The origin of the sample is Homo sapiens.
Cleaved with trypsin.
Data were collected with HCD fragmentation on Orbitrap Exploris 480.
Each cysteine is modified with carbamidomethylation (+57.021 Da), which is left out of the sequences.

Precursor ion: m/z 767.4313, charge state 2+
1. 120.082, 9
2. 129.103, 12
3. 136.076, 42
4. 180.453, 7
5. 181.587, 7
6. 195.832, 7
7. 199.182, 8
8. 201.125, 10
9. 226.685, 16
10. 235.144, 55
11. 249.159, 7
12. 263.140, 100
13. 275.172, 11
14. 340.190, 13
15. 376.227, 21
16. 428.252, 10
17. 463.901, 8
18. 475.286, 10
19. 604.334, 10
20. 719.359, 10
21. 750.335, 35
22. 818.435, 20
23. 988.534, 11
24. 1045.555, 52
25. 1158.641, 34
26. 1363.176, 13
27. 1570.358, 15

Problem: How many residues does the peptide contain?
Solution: It has 14 residues.

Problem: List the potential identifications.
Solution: VYILGGLVDESIQK
Estimated confidence: near certain, 99%

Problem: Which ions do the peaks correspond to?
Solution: 275.17 -> y2 | 475.29 -> y4 | 604.33 -> y5 | 719.36 -> y6 | 818.44 -> y7 | 988.53 -> y9 | 1045.56 -> y10 | 1158.64 -> y11 | 263.14 -> b2 | 376.23 -> b3 | 129.10 -> y1-H2O | 235.14 -> a2 | 201.13 -> int(SI) | 136.08 -> imm(Y)

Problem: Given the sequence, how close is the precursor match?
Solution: The theoretical value, m/z 767.4298, yields a relative error of +2.0 ppm.